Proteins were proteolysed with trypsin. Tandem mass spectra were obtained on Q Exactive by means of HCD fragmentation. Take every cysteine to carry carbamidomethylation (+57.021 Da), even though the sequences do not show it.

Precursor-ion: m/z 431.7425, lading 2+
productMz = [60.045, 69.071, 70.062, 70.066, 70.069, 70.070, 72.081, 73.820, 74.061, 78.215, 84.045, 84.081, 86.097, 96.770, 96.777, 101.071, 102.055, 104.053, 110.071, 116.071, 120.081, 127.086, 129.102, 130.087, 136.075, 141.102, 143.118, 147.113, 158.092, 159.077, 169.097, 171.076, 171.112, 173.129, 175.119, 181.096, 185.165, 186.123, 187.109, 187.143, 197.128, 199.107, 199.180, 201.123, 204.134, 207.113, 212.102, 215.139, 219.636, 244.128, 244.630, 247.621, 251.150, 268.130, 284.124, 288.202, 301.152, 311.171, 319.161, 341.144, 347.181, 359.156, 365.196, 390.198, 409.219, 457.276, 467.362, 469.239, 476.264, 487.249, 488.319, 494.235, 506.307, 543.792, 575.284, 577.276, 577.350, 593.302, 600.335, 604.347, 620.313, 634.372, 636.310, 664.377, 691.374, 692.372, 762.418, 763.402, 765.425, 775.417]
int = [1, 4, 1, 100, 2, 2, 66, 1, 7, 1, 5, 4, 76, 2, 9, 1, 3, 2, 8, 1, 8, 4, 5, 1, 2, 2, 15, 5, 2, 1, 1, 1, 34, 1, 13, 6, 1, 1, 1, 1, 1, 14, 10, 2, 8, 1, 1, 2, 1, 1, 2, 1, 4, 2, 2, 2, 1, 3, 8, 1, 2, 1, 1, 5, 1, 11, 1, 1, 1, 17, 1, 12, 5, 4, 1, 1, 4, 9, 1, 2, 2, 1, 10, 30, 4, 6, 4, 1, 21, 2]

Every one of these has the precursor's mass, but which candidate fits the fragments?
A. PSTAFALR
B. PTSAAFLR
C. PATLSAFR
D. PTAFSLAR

B, PTSAAFLR.

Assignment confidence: 99%
Peak labels:
  70.066 imm P
  86.097 imm L/I
  171.112 a2
  664.377 y6
  765.425 y7
  199.107 b2
  175.119 y1
  120.081 imm F
  74.061 imm T
  181.096 b2-H2O
  506.307 y4
  577.350 y5
  268.130 b3-H2O
  288.202 y2
  158.092 y1-NH3
  159.077 internal SA
  60.045 imm S
  575.284 b6